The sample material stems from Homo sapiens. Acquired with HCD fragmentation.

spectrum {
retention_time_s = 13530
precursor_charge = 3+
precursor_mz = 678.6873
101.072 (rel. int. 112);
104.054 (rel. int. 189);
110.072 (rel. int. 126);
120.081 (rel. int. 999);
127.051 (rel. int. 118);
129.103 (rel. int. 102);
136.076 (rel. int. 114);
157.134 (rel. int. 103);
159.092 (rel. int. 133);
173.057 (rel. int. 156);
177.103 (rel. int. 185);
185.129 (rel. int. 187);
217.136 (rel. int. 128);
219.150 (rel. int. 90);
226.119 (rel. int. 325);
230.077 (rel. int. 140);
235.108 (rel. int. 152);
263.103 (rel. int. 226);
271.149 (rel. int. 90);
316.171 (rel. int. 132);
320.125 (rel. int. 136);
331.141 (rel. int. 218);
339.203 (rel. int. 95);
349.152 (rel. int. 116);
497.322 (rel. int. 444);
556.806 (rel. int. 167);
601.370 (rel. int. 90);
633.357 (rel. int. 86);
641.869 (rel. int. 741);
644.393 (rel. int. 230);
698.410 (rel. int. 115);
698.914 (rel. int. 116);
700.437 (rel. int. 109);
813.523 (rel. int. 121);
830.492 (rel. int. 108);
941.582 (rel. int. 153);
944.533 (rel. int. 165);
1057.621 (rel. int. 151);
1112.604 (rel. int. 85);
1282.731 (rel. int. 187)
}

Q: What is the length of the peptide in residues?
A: The peptide is 18 residues long.

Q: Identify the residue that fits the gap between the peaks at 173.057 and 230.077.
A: The gap is 57.020, which matches glycine (G), residue mass 57.021.

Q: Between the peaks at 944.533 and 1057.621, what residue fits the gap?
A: The gap equals 113.088 and corresponds to leucine or isoleucine (L/I), which has a residue mass of 113.084.

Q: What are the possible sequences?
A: GDGFDFLPQLNSVFPPRK - very strong, 99%

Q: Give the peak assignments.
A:
120.081  immonium F
641.869  y11²⁺
497.322  y4
226.119  int. PQ
644.393  y5
263.103  int. FD
1282.731  y11
944.533  y8
173.057  b2
235.108  int. FD-CO
1057.621  y9
230.077  b3
320.125  int. DGF
698.914  y12²⁺ isotope
698.410  y12²⁺
101.072  immonium Q
830.492  y7
129.103  y1-H2O
339.203  int. LPQ
633.357  y11-NH3²⁺

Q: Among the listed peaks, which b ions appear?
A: b2 and b3.

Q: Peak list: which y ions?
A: y4, y5, y7, y8, y9, y11 and y12.